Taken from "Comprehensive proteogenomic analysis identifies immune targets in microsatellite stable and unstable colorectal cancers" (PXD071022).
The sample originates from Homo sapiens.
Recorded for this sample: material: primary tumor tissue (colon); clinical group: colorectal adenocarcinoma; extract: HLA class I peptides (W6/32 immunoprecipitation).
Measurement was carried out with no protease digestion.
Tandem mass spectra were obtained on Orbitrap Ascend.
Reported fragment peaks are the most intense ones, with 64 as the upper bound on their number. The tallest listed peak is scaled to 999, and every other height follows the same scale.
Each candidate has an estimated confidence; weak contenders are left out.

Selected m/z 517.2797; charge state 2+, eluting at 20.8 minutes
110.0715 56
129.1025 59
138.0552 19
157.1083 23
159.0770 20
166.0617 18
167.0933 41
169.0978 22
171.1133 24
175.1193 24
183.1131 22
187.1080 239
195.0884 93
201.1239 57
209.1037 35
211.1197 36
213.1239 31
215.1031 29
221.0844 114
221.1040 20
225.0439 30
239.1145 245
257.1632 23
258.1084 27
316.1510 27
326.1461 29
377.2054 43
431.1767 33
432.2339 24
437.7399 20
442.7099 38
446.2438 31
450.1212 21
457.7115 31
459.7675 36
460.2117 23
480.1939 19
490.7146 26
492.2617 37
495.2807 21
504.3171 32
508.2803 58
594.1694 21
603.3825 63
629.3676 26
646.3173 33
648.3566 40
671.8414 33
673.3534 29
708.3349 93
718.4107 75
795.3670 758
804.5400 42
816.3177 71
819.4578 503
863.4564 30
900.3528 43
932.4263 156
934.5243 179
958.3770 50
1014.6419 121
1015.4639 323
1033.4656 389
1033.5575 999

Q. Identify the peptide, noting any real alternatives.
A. DVTDVTKQK, 99%

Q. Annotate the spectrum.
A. 504.3171 y4, 603.3825 y5, 718.4107 y6, 819.4578 y7, 459.7675 y8^2, 215.1031 b2, 316.1510 b3, 431.1767 b4, 129.1025 y1-H2O, 257.1632 y2-H2O, 187.1080 a2, 508.2803 precursor-H2O^2, 1033.5575 precursor
Likely co-fragmented peptide: THSTDRVSM (2+, m/z 517.24): 239.1145 b2, 326.1461 b3, 492.2617 y4, 708.3349 y6, 795.3670 y7, 932.4263 y8